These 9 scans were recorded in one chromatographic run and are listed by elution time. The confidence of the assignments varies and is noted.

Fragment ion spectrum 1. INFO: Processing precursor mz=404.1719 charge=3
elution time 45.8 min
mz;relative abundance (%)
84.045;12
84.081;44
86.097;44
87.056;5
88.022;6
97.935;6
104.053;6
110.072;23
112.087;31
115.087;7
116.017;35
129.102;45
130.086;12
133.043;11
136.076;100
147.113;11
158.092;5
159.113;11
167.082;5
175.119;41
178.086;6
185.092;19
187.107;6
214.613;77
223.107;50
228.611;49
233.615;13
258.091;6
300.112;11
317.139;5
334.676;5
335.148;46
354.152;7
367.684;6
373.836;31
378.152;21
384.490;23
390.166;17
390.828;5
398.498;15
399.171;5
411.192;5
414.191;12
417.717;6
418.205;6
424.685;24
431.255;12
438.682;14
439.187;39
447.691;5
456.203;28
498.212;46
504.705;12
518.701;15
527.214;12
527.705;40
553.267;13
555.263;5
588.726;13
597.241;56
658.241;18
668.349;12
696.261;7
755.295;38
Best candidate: C[+39.9949]RRPC[+57.0215]YC[+57.0215]R, fair
Observed mass: 1209.494 Da
Peaks accounted for: immonium R-NH3 = 112.09, a1 = 116.02, immonium C(cam) = 133.04, immonium Y = 136.08, y1-NH3 = 158.09, y1 = 175.12, b3++ = 228.61, PC[+57.0215] internal = 258.09, b2 = 300.11, y2-H2O = 317.14, y2 = 335.15, y5++ = 378.15, parent-NH3+++ = 398.50, RPC[+57.0215] internal = 414.19, b6++ = 438.68, b3-NH3 = 439.19, y6-NH3++ = 447.69, y6++ = 456.20, y3 = 498.21, b7++ = 518.70, b4 = 553.27, y4 = 658.24, b5-NH3 = 696.26, y5 = 755.30

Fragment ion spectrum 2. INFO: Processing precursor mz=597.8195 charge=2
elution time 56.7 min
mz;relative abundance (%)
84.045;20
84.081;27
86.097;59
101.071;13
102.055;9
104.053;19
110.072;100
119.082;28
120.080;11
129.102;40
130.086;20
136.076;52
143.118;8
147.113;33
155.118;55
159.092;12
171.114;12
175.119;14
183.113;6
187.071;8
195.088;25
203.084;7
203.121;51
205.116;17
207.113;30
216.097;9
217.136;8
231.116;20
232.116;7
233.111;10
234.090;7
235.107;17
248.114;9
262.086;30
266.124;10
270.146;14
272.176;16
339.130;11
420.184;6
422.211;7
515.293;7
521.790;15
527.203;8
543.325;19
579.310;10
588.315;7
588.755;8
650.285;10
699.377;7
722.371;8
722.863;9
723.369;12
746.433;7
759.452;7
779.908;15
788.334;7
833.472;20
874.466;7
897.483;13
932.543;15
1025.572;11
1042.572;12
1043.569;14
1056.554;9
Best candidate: HGAALFYTSVK as its M+1 isotope, tentative
Observed mass: 1193.624 Da (M+1 peak)
Peaks accounted for: immonium K-NH3 = 84.08, immonium L/I = 86.10, immonium H = 110.07, immonium F = 120.08, y1-H2O = 129.10, y1-NH3 = 130.09, immonium Y = 136.08, y1 = 147.11, b2 = 195.09, b3-H2O = 248.11, b3 = 266.12, b8-H2O++ = 422.21, b6-H2O = 579.31, parent-H2O++ = 588.32, y10 = 1056.55

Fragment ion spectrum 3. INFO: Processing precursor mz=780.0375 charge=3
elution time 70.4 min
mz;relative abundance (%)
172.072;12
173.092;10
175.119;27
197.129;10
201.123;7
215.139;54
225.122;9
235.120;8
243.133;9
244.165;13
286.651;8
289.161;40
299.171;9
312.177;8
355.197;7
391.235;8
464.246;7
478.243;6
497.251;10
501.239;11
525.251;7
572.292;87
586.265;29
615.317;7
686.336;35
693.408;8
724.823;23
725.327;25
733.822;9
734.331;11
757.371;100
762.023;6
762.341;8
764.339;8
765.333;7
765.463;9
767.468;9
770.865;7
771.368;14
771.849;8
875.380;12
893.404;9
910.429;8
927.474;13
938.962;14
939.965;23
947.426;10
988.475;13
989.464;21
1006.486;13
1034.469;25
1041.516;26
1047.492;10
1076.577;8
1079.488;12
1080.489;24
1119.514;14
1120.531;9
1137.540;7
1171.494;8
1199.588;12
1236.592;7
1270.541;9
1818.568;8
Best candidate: ELGC[+57.0215]PHAQLMGTNGLANPYHR as its M+2 isotope, firm
Matched intensity: 59%; Bonds covered: 14 of 20; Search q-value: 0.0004; Observed mass: 2337.091 Da (M+2 peak)
Peaks accounted for: NG internal = 172.07, y1 = 175.12, a2 = 215.14, b2-H2O = 225.12, PH internal = 235.12, b2 = 243.13, y4++ = 286.65, LAN internal = 299.17, y2 = 312.18, y8++ = 464.25, y4 = 572.29, y5 = 686.34, b14-H2O++ = 724.82, b14-NH3++ = 725.33, b14++ = 733.82, y6 = 757.37, b7 = 765.33, b8-H2O = 875.38, b8 = 893.40, y8 = 927.47, y17++ = 938.96, b9-H2O = 988.48, b9-NH3 = 989.46, b9 = 1006.49, y9 = 1041.52, y19++ = 1047.49, b10-H2O = 1119.51, y11 = 1199.59

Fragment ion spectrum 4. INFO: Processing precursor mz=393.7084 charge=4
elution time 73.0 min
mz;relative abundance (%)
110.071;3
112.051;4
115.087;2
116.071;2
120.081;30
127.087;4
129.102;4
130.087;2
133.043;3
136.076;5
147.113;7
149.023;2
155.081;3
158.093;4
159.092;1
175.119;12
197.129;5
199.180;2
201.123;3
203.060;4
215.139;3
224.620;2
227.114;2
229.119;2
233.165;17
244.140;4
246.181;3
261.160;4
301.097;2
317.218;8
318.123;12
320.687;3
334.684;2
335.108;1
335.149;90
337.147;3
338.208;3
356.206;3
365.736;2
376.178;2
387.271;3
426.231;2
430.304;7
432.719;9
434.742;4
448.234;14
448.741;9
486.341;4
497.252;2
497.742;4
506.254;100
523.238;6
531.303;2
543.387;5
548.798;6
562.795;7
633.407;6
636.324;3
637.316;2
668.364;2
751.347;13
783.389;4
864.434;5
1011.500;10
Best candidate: no peptide assigned
Observed mass: 1570.804 Da

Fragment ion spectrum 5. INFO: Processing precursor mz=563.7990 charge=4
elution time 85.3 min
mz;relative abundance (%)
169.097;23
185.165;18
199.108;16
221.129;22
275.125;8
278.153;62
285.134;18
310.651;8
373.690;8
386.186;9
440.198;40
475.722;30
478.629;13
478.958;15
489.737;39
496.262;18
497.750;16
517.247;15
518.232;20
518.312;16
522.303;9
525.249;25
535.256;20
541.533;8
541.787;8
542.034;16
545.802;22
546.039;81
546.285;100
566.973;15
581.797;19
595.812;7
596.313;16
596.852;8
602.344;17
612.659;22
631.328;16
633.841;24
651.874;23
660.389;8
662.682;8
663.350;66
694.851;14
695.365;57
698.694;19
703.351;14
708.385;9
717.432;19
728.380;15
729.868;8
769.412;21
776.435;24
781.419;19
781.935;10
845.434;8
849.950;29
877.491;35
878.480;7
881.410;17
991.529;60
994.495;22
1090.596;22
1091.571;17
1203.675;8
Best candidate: APTFHHMQVLVNTVK[+14.0157]QEMK, speculative
Observed mass: 2251.167 Da
Peaks accounted for: b2 = 169.10, PT internal = 199.11, HH internal = 275.13, y2 = 278.15, FH internal = 285.13, TFH internal = 386.19, b8++ = 475.72, y8++ = 496.26, y4-H2O = 517.25, y4-NH3 = 518.23, b9++ = 525.25, y4 = 535.26, y9++ = 545.80, y18++++ = 546.04, y18++++ iso1 = 546.29, y14+++ = 566.97, b10++ = 581.80, y10++ = 602.34, y15+++ = 612.66, b11++ = 631.33, y11++ = 651.87, y17+++ = 695.37, b13-H2O++ = 729.87, y6 = 776.44, y13++ = 781.42, y14++ = 849.95, y7 = 877.49, y8 = 991.53, y9 = 1090.60, y10 = 1203.68

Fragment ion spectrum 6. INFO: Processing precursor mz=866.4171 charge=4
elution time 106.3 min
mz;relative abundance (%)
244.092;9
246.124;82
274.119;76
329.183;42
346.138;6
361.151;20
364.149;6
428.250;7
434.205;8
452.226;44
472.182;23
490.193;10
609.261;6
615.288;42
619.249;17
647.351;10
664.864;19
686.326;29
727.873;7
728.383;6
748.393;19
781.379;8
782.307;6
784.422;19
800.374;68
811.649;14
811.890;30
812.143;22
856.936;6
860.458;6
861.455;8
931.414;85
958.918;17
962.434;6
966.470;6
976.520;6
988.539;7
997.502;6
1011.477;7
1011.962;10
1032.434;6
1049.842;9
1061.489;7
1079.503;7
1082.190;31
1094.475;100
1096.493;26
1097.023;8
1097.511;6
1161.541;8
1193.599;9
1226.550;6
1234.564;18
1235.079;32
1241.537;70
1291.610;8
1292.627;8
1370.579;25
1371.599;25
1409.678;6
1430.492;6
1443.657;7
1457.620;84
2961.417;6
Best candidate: SQIVFANTMFEAVC[+57.0215]YHPSDC[+57.0215]QIITAGTDRK as its M+3 isotope, fair or SQIVFANTMFEAVC[+57.0215]YHPSDC[+57.0215]Q[+0.9840]IITAGTDRK as its M+2 isotope, speculative
Observed mass: 3461.639 Da (M+3 peak)
Peaks accounted for for the leading candidate: b3 = 329.18, b4 = 428.25, y6 = 647.35, y7 = 748.39, y14++ = 781.38, y28++++ = 811.89, y28++++ iso1 = 812.14, b8 = 861.46, y25+++ = 962.43, y17++ = 1011.48, y28+++ = 1082.19, y19++ = 1096.49, y21++ = 1234.56

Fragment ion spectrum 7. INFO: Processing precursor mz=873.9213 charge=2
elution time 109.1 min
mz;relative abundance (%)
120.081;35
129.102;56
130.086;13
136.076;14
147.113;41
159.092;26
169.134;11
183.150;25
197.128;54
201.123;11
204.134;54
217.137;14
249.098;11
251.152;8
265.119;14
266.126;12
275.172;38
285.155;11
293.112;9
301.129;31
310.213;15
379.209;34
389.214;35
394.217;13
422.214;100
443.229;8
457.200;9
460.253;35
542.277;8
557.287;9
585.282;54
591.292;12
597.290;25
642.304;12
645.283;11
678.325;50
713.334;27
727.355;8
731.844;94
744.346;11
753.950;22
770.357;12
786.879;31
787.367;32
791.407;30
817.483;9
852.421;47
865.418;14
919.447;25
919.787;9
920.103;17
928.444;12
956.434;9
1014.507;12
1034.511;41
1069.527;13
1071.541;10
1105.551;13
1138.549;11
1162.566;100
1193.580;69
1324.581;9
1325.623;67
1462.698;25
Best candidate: [+43.0058]-LQHYGAGWLSMANAGK, good
Error: -1.6 ppm; Matched intensity: 69%; Bonds covered: 14 of 15; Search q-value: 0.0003; Observed mass: 1745.828 Da
Peaks accounted for: a1 = 129.10, y1-NH3 = 130.09, immonium Y = 136.08, y1 = 147.11, immonium W = 159.09, LS internal = 201.12, y2 = 204.13, QH internal = 266.13, y3 = 275.17, b2 = 285.16, HY internal = 301.13, y4 = 389.21, a3 = 394.22, b3 = 422.21, y5-NH3 = 443.23, y5 = 460.25, a4 = 557.29, b4 = 585.28, y6 = 591.29, b5 = 642.30, y7 = 678.33, b6 = 713.33, y14++ = 731.84, b7 = 770.36, y15-H2O++ = 786.88, y15-NH3++ = 787.37, y8 = 791.41, parent-NH3++ = 865.42, a8 = 928.44, b8 = 956.43, y10 = 1034.51, b9 = 1069.53, y11 = 1105.55, b10-H2O = 1138.55, y12 = 1162.57, y13 = 1325.62, y14 = 1462.70

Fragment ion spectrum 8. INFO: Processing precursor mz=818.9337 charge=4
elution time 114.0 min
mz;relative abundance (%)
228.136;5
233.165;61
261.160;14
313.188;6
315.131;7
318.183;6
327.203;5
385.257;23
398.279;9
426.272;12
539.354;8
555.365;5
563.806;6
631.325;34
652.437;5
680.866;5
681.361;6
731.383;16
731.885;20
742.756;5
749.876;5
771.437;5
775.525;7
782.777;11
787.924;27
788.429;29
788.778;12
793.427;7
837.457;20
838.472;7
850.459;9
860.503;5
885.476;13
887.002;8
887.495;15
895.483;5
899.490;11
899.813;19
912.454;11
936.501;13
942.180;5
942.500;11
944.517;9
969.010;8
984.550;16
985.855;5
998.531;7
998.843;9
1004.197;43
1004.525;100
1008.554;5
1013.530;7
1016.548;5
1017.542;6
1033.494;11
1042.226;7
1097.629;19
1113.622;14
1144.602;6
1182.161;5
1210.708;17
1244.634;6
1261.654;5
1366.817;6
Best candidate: FIGEQFADHPIKDVVLTVPPFFNQAERR as its M+2 isotope, firm
Matched intensity: 57%; Bonds covered: 15 of 27; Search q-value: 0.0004; Observed mass: 3271.706 Da (M+2 peak)
Peaks accounted for: a2 = 233.17, b2 = 261.16, GEQ internal = 315.13, b3 = 318.18, y10++ = 631.33, y11++ = 680.87, y12++ = 731.38, y12++ iso1 = 731.89, y19+++ = 742.76, b13++ = 749.88, y13++ = 787.92, y20+++ = 788.43, y14++ = 837.46, y22+++ = 850.46, y15++ = 887.00, y23+++ = 899.49, y24+++ = 942.18, y16++ = 944.52, y26+++ = 1004.20, y26+++ iso1 = 1004.53, y17++ = 1008.55, y19++ = 1113.62, y20++ = 1182.16, y10-NH3 = 1244.63, y10 = 1261.65

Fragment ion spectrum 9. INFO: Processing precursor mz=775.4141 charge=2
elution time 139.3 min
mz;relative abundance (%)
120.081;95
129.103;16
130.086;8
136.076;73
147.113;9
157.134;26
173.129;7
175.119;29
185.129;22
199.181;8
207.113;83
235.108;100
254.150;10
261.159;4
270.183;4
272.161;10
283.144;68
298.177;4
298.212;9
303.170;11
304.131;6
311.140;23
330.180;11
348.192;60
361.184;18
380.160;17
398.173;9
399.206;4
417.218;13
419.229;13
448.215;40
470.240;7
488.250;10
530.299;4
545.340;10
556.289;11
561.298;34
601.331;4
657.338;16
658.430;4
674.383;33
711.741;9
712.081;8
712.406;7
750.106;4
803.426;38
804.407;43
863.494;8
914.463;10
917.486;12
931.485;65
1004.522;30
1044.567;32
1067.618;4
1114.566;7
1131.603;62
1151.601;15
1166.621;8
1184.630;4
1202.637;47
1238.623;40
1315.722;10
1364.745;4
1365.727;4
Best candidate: SFLASLQEIISGER, fair
Observed mass: 1548.814 Da
Peaks accounted for: immonium F = 120.08, LA-CO internal = 157.13, y1 = 175.12, LA internal = 185.13, a2 = 207.11, b2 = 235.11, LAS-H2O internal = 254.15, FL internal = 261.16, LAS internal = 272.16, b3-H2O = 330.18, b3 = 348.19, y3 = 361.18, b4 = 419.23, y4 = 448.22, b5-H2O = 488.25, y5 = 561.30, b6-H2O = 601.33, y6 = 674.38, y7 = 803.43, y8-NH3 = 914.46, y8 = 931.49, y9 = 1044.57, y10-NH3 = 1114.57, y10 = 1131.60, y11-H2O = 1184.63, y11 = 1202.64, y12 = 1315.72

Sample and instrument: The sample comes from Nematostella vectensis. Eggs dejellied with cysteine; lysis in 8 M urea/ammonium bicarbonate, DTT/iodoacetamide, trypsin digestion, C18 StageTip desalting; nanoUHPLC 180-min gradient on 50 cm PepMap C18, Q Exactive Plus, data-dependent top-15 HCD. The proteins underwent trypsin digestion. The fragmentation method was HCD.